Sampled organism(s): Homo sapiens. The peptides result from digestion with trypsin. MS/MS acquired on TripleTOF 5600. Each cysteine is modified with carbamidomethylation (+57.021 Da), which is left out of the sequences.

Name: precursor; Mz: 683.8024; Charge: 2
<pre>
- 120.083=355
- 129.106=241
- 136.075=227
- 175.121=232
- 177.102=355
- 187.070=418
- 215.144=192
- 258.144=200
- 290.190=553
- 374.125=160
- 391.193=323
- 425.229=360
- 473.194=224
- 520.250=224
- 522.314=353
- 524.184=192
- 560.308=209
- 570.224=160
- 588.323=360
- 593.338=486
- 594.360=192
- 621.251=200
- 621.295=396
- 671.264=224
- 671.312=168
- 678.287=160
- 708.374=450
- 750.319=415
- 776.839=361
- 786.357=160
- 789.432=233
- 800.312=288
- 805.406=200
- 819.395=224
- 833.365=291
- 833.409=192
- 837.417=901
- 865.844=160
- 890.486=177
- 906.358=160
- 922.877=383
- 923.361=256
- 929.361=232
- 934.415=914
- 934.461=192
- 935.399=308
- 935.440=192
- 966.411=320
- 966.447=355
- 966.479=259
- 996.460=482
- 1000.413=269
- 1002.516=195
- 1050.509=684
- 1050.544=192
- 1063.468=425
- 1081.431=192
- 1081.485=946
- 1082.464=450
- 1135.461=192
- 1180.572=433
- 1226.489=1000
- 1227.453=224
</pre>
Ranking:
- GEVDEEDAALYR (99%)
Mods: none
Intensity explained: 24%
Cleavages seen: 7 of 11
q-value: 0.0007
Source protein: Chaperone Ric-8A (RIC8A, Q9NPQ8)
Location: 238-249
Taxon: Homo sapiens
Precursor neutral mass: 1365.590 Da
Order not shown by the fragments: G1-E2, A8-Y11
Ions assigned:
<pre>
- 120.083=355 ?
- 129.106=241 ?
- 136.075=227 Y immonium
- 175.121=232 y1
- 177.102=355 ?
- 187.070=418 b2
- 215.144=192 ?
- 258.144=200 a3
- 290.190=553 ?
- 374.125=160 ?
- 391.193=323 ?
- 425.229=360 ?
- 473.194=224 ?
- 520.250=224 ?
- 522.314=353 ?
- 524.184=192 ?
- 560.308=209 ?
- 570.224=160 ?
- 588.323=360 ?
- 593.338=486 y5
- 594.360=192 ?
- 621.251=200 ?
- 621.295=396 ?
- 671.264=224 ?
- 671.312=168 ?
- 678.287=160 ?
- 708.374=450 y6
- 750.319=415 ?
- 776.839=361 ?
- 786.357=160 ?
- 789.432=233 ?
- 800.312=288 ?
- 805.406=200 ?
- 819.395=224 y7-H2O
- 833.365=291 ?
- 833.409=192 ?
- 837.417=901 y7
- 865.844=160 ?
- 890.486=177 ?
- 906.358=160 ?
- 922.877=383 ?
- 923.361=256 ?
- 929.361=232 ?
- 934.415=914 ?
- 934.461=192 ?
- 935.399=308 ?
- 935.440=192 ?
- 966.411=320 ?
- 966.447=355 y8
- 966.479=259 ?
- 996.460=482 ?
- 1000.413=269 ?
- 1002.516=195 ?
- 1050.509=684 ?
- 1050.544=192 ?
- 1063.468=425 y9-H2O
- 1081.431=192 ?
- 1081.485=946 y9
- 1082.464=450 ?
- 1135.461=192 ?
- 1180.572=433 ?
- 1226.489=1000 ?
- 1227.453=224 ?
</pre>